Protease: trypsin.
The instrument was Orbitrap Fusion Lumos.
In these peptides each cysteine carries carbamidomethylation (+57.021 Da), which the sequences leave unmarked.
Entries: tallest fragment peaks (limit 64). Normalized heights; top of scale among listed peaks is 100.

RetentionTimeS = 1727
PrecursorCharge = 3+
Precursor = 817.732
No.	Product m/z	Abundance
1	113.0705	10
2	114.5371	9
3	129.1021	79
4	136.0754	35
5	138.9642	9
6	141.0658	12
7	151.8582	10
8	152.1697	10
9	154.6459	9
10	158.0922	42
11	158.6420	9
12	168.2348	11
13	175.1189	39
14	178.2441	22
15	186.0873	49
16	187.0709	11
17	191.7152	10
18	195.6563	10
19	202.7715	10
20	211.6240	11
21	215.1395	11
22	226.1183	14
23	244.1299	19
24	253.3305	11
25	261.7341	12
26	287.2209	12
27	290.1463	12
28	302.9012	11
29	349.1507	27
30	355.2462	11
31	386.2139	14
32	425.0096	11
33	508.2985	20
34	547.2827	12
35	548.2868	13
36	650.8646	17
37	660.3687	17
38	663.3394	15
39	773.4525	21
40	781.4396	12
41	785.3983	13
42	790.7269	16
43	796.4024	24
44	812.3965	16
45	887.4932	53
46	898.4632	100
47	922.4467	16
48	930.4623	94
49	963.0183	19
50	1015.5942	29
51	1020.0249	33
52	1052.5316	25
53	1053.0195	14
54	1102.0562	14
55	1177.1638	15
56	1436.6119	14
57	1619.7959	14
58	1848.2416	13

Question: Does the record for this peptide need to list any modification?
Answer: Yes. Modification(s): oxidation on M8.

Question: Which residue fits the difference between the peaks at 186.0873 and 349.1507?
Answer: The spacing of 163.0634 matches tyrosine (Y), whose residue mass is 163.0633.

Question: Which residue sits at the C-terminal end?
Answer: Arginine, i.e. R.

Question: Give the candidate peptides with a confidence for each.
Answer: NAYDKPEM(ox)GEEGVKNLLKEDR (near certain, 99%)

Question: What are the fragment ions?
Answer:
  175.1189 y1
  290.1463 y2
  547.2827 y4
  660.3687 y5
  773.4525 y6
  887.4932 y7
  1015.5942 y8
  508.2985 y8²⁺
  650.8646 y11²⁺
  930.4623 y16²⁺
  186.0873 b2
  349.1507 b3
  1436.6119 b13
  898.4632 y16-CH4SO²⁺
  158.0922 a2
  796.4024 prec-CH4SO³⁺
  136.0754 imm Y

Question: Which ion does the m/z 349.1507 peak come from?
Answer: The identity of the m/z 349.1507 peak is b3: the first 3 residues (NAY), charge 1+.